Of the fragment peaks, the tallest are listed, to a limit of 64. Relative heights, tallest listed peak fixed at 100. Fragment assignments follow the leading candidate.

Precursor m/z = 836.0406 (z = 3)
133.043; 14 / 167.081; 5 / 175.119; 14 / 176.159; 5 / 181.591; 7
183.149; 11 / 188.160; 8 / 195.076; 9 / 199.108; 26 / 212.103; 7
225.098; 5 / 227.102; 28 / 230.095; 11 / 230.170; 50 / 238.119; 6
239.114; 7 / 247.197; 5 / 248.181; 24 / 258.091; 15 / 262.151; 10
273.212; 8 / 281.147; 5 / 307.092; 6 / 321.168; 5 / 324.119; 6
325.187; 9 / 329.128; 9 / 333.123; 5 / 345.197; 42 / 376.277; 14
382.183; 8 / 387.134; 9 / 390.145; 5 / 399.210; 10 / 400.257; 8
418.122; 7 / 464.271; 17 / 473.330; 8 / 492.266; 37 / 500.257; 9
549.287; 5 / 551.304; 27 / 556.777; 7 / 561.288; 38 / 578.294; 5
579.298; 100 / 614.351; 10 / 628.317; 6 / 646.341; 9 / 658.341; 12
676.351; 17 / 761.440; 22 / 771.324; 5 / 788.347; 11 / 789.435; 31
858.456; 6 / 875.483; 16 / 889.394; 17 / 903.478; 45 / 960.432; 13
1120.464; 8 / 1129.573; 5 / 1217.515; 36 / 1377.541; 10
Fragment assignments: {"y1": 175.119, "y2": 262.151, "y3": 399.210, "y4": 500.257, "y5": 628.317, "y6": 788.347, "y7": 889.394, "y8": 960.432, "y9": 1120.464, "y10": 1217.515, "y11": 1377.541, "b1": 345.197, "b2": 492.266, "b3": 579.298, "b4": 676.351, "b5": 789.435, "b6": 903.478, "b8": 1129.573, "y3-NH3": 382.183, "y6-NH3": 771.324, "b3-H2O": 561.288, "b4-H2O": 658.341, "a2": 464.271, "a3": 551.304, "a5": 761.440, "a6": 875.483, "internal-PE-CO": 199.108, "internal-NP": 212.103, "internal-HS": 225.098, "internal-PE": 227.102, "internal-C(+57.02)P-CO": 230.095, "internal-TH": 239.114, "internal-C(+57.02)P": 258.091, "internal-PIN": 325.187, "internal-PC(+57.02)A": 329.128, "internal-C(+57.02)AT": 333.123, "internal-PEC(+57.02)": 387.134, "internal-TC(+57.02)Q": 390.145, "internal-C(+57.02)PC(+57.02)": 418.122, "imm C(cam)": 133.043, "intact tag": 230.170}
Potential peptides:
- (+229.16)-DFSPINPEC(+57.02)PC(+57.02)ATC(+57.02)QTHSR (secure)
PTMs: a TMT 6/10/11-plex tag on the N-terminus, carbamidomethylation on C9, carbamidomethylation on C11 and carbamidomethylation on C14; Molecular formula: C100[13C]4H161N30[15N]O35S3; Precursor error: -1.5 ppm; Matched intensity: 81%; Bond coverage: 17 of 18; Organism: Rattus norvegicus

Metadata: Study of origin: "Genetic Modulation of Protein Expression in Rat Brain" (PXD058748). The sample comes from Rattus norvegicus. Sample conditions: material: whole brain. Proteins were cut into peptides with trypsin. The fragmentation method was HCD, and the measurements were made on Orbitrap Fusion.